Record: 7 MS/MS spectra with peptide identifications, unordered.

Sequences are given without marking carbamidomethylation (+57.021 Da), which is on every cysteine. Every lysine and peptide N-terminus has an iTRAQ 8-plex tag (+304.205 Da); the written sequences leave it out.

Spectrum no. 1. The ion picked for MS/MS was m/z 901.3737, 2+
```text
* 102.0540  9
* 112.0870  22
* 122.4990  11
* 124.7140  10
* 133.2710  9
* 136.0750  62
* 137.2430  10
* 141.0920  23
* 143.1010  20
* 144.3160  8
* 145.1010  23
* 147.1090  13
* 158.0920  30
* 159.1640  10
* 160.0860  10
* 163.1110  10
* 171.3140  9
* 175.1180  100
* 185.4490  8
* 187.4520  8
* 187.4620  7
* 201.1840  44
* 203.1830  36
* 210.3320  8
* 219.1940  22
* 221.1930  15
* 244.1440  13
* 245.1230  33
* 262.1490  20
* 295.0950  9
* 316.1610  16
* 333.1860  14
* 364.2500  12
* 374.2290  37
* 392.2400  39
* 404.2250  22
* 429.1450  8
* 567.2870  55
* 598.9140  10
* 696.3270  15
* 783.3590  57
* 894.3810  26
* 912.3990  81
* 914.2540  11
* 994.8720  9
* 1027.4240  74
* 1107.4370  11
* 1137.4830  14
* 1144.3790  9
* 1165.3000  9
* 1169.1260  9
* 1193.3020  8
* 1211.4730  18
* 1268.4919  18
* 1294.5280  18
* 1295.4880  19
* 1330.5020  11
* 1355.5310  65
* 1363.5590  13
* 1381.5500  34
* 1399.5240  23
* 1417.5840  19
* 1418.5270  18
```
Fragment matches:
imm. E	102.0540
imm. R-NH3	112.0870
imm. Y	136.0750
y1-NH3	158.0920
y1	175.1180
y2-NH3	245.1230
y2	262.1490
y3-NH3	316.1610
y3	333.1860
a1	364.2500
b1	392.2400
y4	404.2250
y5	567.2870
y6	696.3270
y7	783.3590
y8-H2O	894.3810
y8	912.3990
y9	1027.4240
b8-H3PO4	1137.4830
y11-H3PO4	1211.4730
Top candidate: STS(+79.97)DDESEYAASR
Confidence in the match: 0.90
Other contenders: none in contention
PTMs: phosphorylation on S3
Mass error: -1.6 ppm
Share of listed intensity explained: 51%

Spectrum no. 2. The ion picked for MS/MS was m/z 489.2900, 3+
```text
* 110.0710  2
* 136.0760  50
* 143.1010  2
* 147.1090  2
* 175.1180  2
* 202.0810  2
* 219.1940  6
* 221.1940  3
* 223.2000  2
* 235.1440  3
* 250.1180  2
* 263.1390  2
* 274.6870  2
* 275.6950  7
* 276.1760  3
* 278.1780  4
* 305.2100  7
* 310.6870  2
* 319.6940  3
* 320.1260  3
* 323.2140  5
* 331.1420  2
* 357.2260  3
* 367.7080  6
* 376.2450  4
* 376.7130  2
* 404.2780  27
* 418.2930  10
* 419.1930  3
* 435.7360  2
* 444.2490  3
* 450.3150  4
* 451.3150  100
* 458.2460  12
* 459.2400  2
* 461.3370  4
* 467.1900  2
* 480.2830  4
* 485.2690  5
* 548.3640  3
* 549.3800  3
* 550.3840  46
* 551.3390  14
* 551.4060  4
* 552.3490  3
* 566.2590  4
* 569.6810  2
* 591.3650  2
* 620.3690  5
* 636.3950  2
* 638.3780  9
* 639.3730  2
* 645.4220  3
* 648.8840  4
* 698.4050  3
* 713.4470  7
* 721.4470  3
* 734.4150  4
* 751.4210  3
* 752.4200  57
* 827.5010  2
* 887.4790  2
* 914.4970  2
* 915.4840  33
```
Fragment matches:
imm. Y	136.0760
internal-SN	202.0810
internal-YV-CO	235.1440
internal-YV	263.1390
y2++	275.6950
tag ion	305.2100
y3++	357.2260
b1	404.2780
y1	451.3150
y2	550.3840
b3-H2O	620.3690
b3	638.3780
y3	713.4470
b4-H2O	734.4150
b4	752.4200
b5	915.4840
Top candidate: VFSNYVK at M+1
Confidence in the match: 0.99
Other contenders: none in contention
PTMs: only the fixed ones
Share of listed intensity explained: 69%

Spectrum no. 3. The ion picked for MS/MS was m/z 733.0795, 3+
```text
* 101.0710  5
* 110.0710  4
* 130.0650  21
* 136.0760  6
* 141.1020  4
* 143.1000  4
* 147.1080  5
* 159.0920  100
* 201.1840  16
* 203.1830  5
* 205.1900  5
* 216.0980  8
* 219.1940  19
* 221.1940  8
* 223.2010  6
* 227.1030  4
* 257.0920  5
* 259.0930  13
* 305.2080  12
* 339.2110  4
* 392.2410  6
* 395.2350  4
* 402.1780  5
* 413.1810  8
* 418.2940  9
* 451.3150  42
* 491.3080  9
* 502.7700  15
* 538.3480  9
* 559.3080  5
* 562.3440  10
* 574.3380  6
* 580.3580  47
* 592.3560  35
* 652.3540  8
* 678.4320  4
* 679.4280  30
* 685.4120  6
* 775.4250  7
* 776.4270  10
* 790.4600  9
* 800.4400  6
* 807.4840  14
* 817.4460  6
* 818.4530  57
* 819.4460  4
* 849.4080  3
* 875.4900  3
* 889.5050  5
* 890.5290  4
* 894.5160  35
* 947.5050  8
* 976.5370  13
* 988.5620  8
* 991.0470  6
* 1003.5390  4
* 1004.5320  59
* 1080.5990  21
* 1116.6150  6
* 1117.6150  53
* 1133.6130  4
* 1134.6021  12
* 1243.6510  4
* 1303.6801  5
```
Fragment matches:
imm. Q	101.0710
imm. W	159.0920
internal-SQ	216.0980
internal-PE	227.1030
b1	392.2410
internal-WSQ	402.1780
internal-PEW	413.1810
y1	451.3150
b2	491.3080
y2-H2O	562.3440
y2	580.3580
b3	592.3560
y3	679.4280
y4-NH3	790.4600
b5-H2O	800.4400
y4	807.4840
b5	818.4530
y5	894.5160
a6	976.5370
b6	1004.5320
y6	1080.5990
b7	1117.6150
b8	1303.6801
Top candidate: SVTPEWIWSQVQ(+0.98)K
Confidence in the match: 0.99
Other contenders: none in contention
PTMs: deamidation on Q12
Mass error: +5.7 ppm
Share of listed intensity explained: 66%

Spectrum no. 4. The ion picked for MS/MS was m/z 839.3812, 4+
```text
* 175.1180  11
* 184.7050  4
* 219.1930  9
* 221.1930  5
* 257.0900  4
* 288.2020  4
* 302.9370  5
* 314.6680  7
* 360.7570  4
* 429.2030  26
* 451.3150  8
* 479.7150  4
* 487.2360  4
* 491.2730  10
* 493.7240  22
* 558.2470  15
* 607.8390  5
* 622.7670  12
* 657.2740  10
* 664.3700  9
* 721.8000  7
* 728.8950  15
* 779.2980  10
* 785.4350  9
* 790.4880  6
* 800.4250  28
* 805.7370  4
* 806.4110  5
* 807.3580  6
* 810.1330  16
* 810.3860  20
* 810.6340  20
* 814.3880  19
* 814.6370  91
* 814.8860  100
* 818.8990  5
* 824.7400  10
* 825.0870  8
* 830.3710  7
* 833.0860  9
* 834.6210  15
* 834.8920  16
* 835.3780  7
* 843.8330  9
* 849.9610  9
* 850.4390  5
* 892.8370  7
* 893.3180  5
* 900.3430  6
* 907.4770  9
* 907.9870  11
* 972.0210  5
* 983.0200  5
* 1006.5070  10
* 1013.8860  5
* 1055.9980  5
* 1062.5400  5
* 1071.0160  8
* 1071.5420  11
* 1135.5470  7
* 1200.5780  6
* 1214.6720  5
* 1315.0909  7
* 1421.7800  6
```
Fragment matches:
y1	175.1180
y2	288.2020
b3++	314.6680
y3++	360.7570
b6++	429.2030
b2	491.2730
b7++	493.7240
b8++	558.2470
y7++	607.8390
b9++	622.7670
b10-H3PO4++	657.2740
y8++	664.3700
b11-H3PO4++	721.8000
y9++	728.8950
y10++	785.4350
precursor-H3PO4++++	814.6370
precursor-H3PO4++++ isotope	814.8860
precursor-H2O++++	834.6210
precursor-NH3++++	834.8920
b13-H3PO4++	843.8330
y11++	849.9610
b13++	892.8370
y12++	907.4770
y14-H3PO4++	1006.5070
b15++	1013.8860
y15-H3PO4++	1071.0160
y16-H3PO4++	1135.5470
y7	1214.6720
Top candidate: ADHGGDQ(+0.98)EES(+79.97)EDEIELSEYDKLR at M+1
Confidence in the match: 0.90
Other contenders: none in contention
PTMs: deamidation on Q7 and phosphorylation on S10
Share of listed intensity explained: 60%

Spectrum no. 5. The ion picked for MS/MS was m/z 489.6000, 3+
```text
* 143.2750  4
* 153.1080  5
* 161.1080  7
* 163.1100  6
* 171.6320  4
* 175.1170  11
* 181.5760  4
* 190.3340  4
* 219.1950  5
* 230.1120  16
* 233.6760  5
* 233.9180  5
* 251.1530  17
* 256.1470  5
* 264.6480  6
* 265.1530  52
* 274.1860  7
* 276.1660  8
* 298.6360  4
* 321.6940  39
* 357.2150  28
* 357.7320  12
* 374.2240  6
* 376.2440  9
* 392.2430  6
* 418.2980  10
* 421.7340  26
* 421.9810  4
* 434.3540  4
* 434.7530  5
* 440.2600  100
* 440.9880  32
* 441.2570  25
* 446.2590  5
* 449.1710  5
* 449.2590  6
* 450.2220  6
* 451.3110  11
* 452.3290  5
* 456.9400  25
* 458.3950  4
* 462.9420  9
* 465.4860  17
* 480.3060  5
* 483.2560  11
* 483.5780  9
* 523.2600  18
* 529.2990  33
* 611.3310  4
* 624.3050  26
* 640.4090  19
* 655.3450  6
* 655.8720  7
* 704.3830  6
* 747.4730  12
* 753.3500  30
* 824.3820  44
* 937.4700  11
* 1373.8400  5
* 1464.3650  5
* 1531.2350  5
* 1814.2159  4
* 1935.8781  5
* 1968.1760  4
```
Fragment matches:
y1	175.1170
b2-H2O++	256.1470
b2++	265.1530
b3++	321.6940
b4++	357.2150
b1	392.2430
b5++	421.7340
precursor-H2O+++	483.2560
precursor-NH3+++	483.5780
y5	523.2600
b2	529.2990
y6	624.3050
y7	753.3500
y8	824.3820
y9	937.4700
Top candidate: SHLAETGGFSR at M+1
Confidence in the match: 0.99
Other contenders: none in contention
PTMs: only the fixed ones
Share of listed intensity explained: 41%

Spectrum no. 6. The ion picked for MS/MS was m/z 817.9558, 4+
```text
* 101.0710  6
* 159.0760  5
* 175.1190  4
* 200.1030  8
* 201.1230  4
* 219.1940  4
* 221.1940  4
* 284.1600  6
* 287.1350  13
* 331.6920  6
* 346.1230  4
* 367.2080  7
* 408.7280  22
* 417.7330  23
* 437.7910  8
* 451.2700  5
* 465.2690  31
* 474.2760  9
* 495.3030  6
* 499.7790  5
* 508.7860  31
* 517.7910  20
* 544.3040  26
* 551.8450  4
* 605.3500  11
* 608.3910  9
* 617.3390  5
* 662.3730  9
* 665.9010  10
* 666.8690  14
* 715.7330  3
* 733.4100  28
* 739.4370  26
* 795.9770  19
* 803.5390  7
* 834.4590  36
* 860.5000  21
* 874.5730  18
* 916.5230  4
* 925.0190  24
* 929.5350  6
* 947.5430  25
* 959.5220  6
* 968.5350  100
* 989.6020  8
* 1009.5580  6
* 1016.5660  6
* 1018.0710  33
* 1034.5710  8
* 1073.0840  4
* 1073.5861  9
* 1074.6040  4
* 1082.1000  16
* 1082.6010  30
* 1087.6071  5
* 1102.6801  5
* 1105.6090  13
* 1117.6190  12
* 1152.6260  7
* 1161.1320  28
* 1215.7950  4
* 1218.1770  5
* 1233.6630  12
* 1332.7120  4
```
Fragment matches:
imm. Q	101.0710
internal-SA	159.0760
y1	175.1190
internal-AQ	200.1030
internal-IS	201.1230
internal-SAQ	287.1350
internal-SEE	346.1230
y5++	437.7910
y6++	495.3030
y7++	551.8450
b4	605.3500
y8++	608.3910
b5	662.3730
y9++	665.9010
b6	733.4100
y10++	739.4370
y11++	795.9770
y4	803.5390
b7	834.4590
y12++	860.5000
y5	874.5730
y13++	925.0190
b8-H2O	929.5350
b8	947.5430
y25+++	959.5220
y14++	968.5350
y6	989.6020
y15-NH3++	1009.5580
b9-H2O	1016.5660
y15++	1018.0710
b9	1034.5710
y16-H2O++	1073.0840
y16-NH3++	1073.5861
y16++	1082.1000
y16++ isotope	1082.6010
b10-H2O	1087.6071
y7	1102.6801
b10	1105.6090
y17++	1117.6190
y18-NH3++	1152.6260
y18++	1161.1320
b11	1233.6630
Top candidate: SGGVGATISAQVSEELFDLLDAPVKR at M+1
Confidence in the match: 0.99
Other contenders: none in contention
PTMs: only the fixed ones
Share of listed intensity explained: 72%

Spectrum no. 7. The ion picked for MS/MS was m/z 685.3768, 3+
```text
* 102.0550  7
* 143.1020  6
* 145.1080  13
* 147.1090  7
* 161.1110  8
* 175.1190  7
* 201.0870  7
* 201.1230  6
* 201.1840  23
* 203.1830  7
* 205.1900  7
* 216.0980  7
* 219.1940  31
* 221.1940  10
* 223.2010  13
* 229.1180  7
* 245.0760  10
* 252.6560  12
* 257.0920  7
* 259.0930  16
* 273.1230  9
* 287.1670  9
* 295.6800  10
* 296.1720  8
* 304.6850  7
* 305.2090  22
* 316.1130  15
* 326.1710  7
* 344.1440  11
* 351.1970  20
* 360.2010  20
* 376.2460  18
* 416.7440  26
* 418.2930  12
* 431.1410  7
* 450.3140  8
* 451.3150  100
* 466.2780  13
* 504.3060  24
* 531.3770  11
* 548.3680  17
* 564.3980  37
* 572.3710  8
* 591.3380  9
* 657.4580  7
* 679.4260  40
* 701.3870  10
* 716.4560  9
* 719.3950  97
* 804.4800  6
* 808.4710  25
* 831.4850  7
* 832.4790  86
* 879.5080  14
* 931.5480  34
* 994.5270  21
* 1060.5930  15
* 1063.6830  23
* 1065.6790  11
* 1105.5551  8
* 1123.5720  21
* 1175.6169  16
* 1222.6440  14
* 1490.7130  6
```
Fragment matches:
imm. E	102.0550
internal-AE	201.0870
internal-VQ(+0.98)-CO	201.1230
internal-QS	216.0980
internal-VQ(+0.98)	229.1180
internal-Q(+0.98)D	245.0760
tag ion	305.2090
internal-Q(+0.98)DA	316.1130
internal-VQ(+0.98)D	344.1440
b1	376.2460
internal-DAED	431.1410
y1	451.3150
b2	504.3060
y2	564.3980
b3	591.3380
y3	679.4260
b4-H2O	701.3870
b4	719.3950
a5	804.4800
y4	808.4710
b5	832.4790
y5	879.5080
b6	931.5480
y6	994.5270
b7	1060.5930
y7-H2O	1105.5551
y7	1123.5720
b8	1175.6169
y8	1222.6440
b11	1490.7130
Top candidate: AQSQIVQ(+0.98)DAEDIK
Confidence in the match: 0.99
Other contenders: none in contention
PTMs: deamidation on Q7
Mass error: -3.3 ppm
Share of listed intensity explained: 63%

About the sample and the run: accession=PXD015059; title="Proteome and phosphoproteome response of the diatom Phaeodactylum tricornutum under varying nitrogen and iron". Taxonomy: Phaeodactylum tricornutum. The proteins were cleaved with trypsin. Measured on LTQ Orbitrap Velos.